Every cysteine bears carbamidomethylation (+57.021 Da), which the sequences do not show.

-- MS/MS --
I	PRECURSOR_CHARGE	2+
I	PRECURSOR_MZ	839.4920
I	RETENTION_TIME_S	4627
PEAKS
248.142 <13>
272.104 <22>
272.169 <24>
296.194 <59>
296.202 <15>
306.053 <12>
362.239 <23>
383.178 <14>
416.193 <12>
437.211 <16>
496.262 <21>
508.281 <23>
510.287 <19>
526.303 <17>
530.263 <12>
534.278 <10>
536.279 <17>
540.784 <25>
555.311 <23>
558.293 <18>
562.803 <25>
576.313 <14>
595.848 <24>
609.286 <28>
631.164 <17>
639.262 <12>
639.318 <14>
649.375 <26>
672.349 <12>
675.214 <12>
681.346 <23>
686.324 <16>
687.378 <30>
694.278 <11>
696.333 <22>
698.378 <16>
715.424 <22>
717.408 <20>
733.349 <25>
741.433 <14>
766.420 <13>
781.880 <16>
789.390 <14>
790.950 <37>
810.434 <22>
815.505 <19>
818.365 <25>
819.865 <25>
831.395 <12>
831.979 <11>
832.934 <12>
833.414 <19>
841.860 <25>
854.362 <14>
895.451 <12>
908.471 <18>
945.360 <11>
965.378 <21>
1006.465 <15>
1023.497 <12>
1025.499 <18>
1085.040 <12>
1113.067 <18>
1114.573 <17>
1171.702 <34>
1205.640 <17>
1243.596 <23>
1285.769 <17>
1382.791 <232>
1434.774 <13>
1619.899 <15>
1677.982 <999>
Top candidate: none found
Measured neutral mass: 1676.969 Da

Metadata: The sample was taken from Flavobacterium johnsoniae. Sample conditions: medium: CYE medium. The proteins had been digested by trypsin. Instrument = timsTOF Pro.